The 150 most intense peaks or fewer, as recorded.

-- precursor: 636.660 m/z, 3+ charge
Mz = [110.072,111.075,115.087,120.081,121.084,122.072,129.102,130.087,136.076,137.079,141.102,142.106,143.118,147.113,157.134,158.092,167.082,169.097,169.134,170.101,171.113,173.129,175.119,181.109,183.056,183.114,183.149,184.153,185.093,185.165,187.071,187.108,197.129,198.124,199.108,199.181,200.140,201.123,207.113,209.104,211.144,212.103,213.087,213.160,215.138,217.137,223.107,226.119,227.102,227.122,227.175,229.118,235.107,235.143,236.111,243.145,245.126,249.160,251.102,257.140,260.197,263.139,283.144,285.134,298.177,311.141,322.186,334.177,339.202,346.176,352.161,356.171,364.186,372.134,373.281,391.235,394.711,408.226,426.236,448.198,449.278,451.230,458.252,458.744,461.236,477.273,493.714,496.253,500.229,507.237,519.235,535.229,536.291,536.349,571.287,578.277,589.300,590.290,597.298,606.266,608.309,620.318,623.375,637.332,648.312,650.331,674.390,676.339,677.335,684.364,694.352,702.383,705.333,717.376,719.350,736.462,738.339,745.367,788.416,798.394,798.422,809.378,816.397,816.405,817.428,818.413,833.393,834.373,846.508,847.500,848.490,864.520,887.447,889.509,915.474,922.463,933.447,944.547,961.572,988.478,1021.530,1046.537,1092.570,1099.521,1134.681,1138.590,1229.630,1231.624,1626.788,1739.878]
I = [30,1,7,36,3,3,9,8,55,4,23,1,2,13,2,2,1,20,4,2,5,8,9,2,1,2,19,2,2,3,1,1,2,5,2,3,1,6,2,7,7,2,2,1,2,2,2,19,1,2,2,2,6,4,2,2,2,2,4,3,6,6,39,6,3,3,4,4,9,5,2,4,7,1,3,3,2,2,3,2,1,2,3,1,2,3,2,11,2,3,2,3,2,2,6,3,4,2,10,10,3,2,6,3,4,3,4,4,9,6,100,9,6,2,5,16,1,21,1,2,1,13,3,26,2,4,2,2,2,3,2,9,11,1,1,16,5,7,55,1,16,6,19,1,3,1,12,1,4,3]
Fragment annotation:
694.35,y_6
136.08,imm. Y
283.14,internal YF-CO
120.08,imm. F
110.07,imm. H
816.41,b_7
141.10,a_2
745.37,internal PLSYFH
169.10,b_2
1092.57,y_10
183.15,internal PL-CO
922.46,y_8
1021.53,y_9
809.38,y_7
1229.63,y_11
887.45,b_8
496.25,y_4
597.30,y_5
175.12,y_1
173.13,internal LS-CO
364.19,internal LSY
211.14,internal PL
209.10,internal HA
235.11,internal SF
201.12,internal LS
285.13,internal FH
171.11,internal AV
346.18,internal LSY-H2O
676.34,y_6-H2O
1626.79,y_14
356.17,internal FHA
251.10,internal SY
137.08,imm. Y M+1
311.14,internal YF
1739.88,y_15
535.23,internal SYFH
298.18,internal PLS
121.08,imm. F M+1
257.14,internal FH-CO
608.31,internal PLSYF
185.17,internal VL-CO
245.13,y_2-NH3
199.11,internal PT
223.11,internal SY-CO
229.12,internal LD
519.24,internal YFHA
158.09,y_1-NH3
448.20,internal YFH
184.15,internal PL-CO M+1
183.11,internal LS-H2O
185.09,internal DP-CO
143.12,internal AV-CO
798.39,b_7-H2O
181.11,internal HA-CO
207.11,internal SF-CO
236.11,internal SF M+1
213.09,internal DP
170.10,b_2 M+1
142.11,a_2 M+1
213.16,internal VL
111.08,imm. H M+1
Proposed sequence: APLSYFHAVLDPTSFSR (99%)
Modified residues: none; Molecular formula: C89H130N22O25; Calculated mass: 1906.9577 Da; Bond coverage: 11 of 16; Measured neutral mass: 1906.958 Da

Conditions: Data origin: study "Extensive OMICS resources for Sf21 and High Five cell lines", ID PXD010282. Species listed for the study: Spodoptera frugiperda and Trichoplusia ni. Sample details: strain: Sf21; material: cells; extract: tryptic peptides, high pH reversed-phase prefractionated; method: MaxQuant Andromeda peak list, HCD FTMS. Protease used: trypsin. Charge deconvolution was applied to those fragments whose charge was readable.